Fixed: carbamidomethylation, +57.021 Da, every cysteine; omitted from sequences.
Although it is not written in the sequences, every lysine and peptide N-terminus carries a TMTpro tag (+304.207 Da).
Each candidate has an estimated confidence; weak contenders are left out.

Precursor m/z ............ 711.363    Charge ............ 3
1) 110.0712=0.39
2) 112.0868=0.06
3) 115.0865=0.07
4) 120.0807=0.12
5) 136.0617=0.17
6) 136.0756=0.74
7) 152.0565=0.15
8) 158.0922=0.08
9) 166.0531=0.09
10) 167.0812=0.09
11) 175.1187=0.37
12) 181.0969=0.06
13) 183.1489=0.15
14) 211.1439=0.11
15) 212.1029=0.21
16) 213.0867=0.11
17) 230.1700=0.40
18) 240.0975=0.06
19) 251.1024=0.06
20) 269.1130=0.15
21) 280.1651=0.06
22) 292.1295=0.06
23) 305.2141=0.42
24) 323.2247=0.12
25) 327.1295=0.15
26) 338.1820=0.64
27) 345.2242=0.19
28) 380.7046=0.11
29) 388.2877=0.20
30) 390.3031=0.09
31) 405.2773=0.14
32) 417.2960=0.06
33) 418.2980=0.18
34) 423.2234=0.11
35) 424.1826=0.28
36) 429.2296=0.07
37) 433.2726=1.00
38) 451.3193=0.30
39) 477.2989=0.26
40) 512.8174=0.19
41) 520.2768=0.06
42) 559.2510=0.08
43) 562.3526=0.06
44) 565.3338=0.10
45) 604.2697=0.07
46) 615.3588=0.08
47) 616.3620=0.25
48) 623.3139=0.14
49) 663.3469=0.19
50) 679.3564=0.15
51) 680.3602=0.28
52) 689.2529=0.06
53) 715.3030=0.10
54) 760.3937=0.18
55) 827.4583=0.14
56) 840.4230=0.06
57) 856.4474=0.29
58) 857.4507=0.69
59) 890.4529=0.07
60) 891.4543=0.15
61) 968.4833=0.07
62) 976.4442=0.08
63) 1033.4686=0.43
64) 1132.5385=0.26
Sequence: QPPGGDYQQPPPLDYR (0.90)
PTMs: only the fixed ones | Chemical formula: C90[13C]7H143N23[15N]2O29 | Monoisotopic mass: 2131.0659 Da | From protein: Membrane-associated guanylate kinase, WW and PDZ domain-containing protein 2 (MAGI2, Q86UL8) | Position in protein: 1100-1115 | Stretches of unproven order: P2-D6, Y7-Q9, P12-D14
Matched peaks: y1 +R = 175.12 | y2 +Y = 338.18 | y5 +PLD = 663.35 | y6 +P = 760.39 | y6++ = 380.70 | y7 +P = 857.45 | y7++ = 429.23 | b1 +Q = 433.27 | b6 = 856.45 | y1-NH3 = 158.09 | y7-NH3 = 840.42 | y8-NH3 = 968.48 | a1 = 405.28 | internal PGG = 212.10 | internal PGGD = 327.13 | internal PPLD = 423.22 | internal PPGGD = 424.18 | internal PPPLD = 520.28 | R-NH3 immonium = 112.09 | Y immonium = 136.08 | intact tag = 305.21

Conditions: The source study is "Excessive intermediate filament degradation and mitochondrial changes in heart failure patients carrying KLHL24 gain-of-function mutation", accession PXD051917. Sample: Homo sapiens. For digestion, trypsin was used. The instrument was Orbitrap Exploris 480, and the fragmentation method was HCD.